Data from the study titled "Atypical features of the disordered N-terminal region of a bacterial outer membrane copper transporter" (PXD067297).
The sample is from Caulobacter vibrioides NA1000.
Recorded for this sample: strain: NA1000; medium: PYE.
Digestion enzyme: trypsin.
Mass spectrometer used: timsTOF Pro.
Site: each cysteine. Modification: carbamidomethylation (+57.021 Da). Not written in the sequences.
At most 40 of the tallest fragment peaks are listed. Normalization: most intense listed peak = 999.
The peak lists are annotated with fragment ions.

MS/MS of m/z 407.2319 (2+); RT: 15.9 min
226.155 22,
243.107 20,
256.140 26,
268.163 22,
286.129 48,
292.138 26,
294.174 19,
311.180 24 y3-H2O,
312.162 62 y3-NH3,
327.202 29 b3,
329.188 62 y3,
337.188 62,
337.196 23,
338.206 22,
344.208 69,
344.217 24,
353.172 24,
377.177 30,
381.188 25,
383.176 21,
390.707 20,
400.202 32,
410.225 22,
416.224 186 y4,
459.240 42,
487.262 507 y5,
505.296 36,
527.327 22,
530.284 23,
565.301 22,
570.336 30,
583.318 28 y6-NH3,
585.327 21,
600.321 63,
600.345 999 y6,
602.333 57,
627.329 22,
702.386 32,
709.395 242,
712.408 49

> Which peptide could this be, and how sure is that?
NVLASGPR (prob. 99%)